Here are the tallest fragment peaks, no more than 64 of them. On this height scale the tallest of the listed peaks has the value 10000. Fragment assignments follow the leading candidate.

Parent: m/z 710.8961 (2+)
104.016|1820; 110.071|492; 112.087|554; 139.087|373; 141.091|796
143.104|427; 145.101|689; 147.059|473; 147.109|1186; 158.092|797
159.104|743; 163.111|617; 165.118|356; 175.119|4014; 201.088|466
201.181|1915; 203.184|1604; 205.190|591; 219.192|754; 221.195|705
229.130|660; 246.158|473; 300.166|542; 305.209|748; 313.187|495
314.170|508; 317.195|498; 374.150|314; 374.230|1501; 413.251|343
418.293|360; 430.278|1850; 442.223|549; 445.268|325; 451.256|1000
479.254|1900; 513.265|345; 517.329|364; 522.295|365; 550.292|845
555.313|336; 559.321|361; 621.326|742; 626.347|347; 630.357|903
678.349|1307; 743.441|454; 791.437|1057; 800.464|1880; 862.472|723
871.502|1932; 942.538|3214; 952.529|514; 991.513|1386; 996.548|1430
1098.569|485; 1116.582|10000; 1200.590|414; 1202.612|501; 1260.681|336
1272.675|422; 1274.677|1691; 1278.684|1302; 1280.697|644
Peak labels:
175.119  y1
942.538  y10
871.502  y9
479.254  b1
800.464  y8
430.278  y4
991.513  b7
678.349  b4
791.437  b5
451.256  a1
630.357  y6
550.292  b2
158.092  y1-NH3
621.326  b3
862.472  b6
229.130  y2-NH3
112.087  imm. R-NH3
300.166  y3-NH3
314.170  int. LAE
317.195  y3
313.187  int. AAGL
246.158  y2
201.088  int. AE
743.441  y7
522.295  a2
559.321  y5
413.251  y4-NH3
Candidates, best first: {"[+304.2054]-C[+71.0371]AAGLAELAAR": 0.90}
Chemical formula: C53[13C]7H105N18[15N]O18S
Monoisotopic mass: 1419.7811 Da
Explained intensity: 45%
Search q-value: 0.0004
Protein match: COP9 signalosome complex subunit 1 (GPS1, A0A452G9P0)
Species: Capra hircus
Measured neutral mass: 1419.778 Da

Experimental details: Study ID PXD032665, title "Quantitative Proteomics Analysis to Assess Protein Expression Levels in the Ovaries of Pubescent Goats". The sample was sourced from Capra hircus. Sample conditions: strain: Anhui white goat; material: ovary; itraq mix: prepubertal and pubertal ovaries. Protein digestion was performed with trypsin. The peptides were measured on Q Exactive HF.